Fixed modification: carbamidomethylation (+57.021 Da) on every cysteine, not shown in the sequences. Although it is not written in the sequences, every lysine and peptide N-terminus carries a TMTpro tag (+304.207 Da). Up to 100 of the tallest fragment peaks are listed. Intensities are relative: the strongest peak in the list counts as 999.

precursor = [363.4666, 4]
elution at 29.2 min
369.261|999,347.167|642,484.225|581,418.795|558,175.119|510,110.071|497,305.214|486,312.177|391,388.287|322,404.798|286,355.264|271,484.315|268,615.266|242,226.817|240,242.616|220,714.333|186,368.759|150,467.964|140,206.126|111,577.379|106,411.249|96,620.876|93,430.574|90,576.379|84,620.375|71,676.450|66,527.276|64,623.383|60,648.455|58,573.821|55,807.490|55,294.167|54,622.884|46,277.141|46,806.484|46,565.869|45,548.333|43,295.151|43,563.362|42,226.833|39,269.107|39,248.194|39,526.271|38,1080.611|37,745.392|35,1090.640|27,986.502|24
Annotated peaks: 175.119: y1 +R, 347.167: y3 +GD, 484.225: y4 +H, 242.616: y4 2+, 615.266: y5 +M, 714.333: y6 +V, 369.261: b1 2+ +K, 418.795: b2 2+ +V, 484.315: b3 2+ +M, 269.107: int(MH), 110.071: imm(H), 305.214: whole tag
ID: KVMHGDR - confident, 99%
Modifications: only the fixed ones
Formula: C50[13C]14H109N15[15N]4O16S
Matched intensity: 60%
Bond coverage: 5 of 6
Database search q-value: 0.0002
Observed mass: 1449.837 Da

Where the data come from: Proteolytic enzyme: trypsin. Instrument for these spectra: Orbitrap Fusion Lumos.